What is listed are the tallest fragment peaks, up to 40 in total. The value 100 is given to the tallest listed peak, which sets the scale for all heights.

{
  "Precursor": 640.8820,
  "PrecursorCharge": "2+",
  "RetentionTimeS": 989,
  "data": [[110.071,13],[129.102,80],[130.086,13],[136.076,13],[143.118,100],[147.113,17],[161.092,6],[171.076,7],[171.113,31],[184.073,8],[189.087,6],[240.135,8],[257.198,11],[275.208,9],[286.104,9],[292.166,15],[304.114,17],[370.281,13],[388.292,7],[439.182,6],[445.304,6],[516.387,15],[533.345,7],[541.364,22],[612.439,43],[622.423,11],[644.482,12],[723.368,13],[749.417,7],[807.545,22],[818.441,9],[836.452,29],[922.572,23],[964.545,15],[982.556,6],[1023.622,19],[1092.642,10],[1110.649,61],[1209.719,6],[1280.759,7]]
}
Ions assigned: 143.118 a2, 129.102 y1-H2O, 1110.649 y9, 171.113 b2, 922.572 y7, 807.545 y6, 1023.622 y8, 147.113 y1, 304.114 internal-STD, 516.387 y4, 292.166 internal-YK, 130.086 y1-NH3, 136.076 Imm-Y, 370.281 y3-H2O, 644.482 y5, 257.198 y2-H2O, 1092.642 y9-H2O, 275.208 y2, 286.104 internal-STD-H2O, 240.135 b3-H2O, 1280.759 precursor, 388.292 y3, 533.345 internal-YKKL, 171.076 internal-ST-H2O, 189.087 internal-ST, 1209.719 y10, 161.092 internal-ST-CO
Proposed peptides:
- AVSTDYKKLKK (prob. 99%)
Chemical formula: C58H101N15O17 | Intensity explained: 74% | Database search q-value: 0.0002 | Taxon: Homo sapiens | Precursor neutral mass: 1279.749 Da | Residues the ladder does not order: none

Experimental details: The sample material stems from Homo sapiens. The peptides under study were measured in the absence of a protease digestion step. What were the spectra measured on? orbitrap.